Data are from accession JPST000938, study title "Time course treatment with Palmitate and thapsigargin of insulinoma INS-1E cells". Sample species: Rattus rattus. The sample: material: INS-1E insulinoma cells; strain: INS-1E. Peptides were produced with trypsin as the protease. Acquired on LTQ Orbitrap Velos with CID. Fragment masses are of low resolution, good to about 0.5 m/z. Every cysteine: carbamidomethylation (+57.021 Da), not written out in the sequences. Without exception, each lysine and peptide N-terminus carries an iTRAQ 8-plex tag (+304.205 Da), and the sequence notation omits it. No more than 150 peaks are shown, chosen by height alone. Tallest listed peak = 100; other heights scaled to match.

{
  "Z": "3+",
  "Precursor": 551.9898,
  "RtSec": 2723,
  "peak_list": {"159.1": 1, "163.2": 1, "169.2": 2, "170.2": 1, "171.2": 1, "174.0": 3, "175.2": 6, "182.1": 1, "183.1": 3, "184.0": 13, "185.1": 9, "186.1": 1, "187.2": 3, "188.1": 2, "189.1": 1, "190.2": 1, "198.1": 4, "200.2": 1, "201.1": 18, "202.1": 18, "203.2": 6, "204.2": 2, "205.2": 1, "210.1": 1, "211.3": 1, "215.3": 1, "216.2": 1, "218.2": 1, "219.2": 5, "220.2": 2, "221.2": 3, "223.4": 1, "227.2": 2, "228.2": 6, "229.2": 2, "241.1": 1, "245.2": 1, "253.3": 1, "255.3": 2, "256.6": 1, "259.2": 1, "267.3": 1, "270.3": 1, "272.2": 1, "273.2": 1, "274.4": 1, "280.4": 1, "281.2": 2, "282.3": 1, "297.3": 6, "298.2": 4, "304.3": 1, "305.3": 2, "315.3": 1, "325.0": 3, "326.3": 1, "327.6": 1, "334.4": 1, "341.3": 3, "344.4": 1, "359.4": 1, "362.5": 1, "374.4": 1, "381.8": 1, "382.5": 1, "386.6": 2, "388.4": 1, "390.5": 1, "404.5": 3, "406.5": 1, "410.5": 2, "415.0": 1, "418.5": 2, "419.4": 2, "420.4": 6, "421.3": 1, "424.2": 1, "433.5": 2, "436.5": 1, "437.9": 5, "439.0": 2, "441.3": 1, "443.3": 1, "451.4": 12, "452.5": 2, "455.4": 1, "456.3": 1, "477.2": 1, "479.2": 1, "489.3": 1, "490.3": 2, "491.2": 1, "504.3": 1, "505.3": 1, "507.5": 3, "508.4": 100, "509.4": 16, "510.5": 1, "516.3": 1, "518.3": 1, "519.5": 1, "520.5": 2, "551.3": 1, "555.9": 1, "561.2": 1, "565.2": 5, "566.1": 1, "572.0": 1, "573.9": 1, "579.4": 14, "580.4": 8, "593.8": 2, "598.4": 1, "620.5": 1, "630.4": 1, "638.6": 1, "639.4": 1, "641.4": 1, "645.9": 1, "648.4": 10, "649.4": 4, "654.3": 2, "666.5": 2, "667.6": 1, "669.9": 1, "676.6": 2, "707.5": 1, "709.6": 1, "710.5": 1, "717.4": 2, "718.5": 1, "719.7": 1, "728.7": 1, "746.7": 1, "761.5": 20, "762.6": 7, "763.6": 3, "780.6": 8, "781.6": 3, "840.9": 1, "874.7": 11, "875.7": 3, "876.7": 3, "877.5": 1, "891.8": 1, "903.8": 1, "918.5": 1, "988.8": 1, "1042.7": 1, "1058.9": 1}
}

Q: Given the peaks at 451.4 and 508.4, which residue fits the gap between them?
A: With a residue mass of 57.0, glycine (G) matches the gap of 57.0.

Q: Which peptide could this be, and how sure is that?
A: DIDILNSAGK (firm)

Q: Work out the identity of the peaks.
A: 420.4 (b1) | 421.3 (b1 M+1) | 437.9 (b5++) | 451.4 (y1) | 452.5 (y1 M+1) | 508.4 (y2) | 509.4 (y2 M+1) | 579.4 (y3) | 648.4 (b3) | 666.5 (y4) | 761.5 (b4) | 762.6 (b4 M+1) | 780.6 (y5) | 781.6 (y5 M+1) | 874.7 (b5) | 875.7 (b5 M+1)

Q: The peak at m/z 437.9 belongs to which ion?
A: Assignment for m/z 437.9: b5++, i.e. the first 5 residues (DIDIL), charge 2+.

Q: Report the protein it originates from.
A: SWI/SNF related, matrix associated, actin dependent regulator of chromatin, subfamily a, member 5 (Smarca5, A0A8I5ZQQ5, Rattus norvegicus), residues 430 to 439.

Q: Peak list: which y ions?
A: y1, y2, y3, y4 and y5.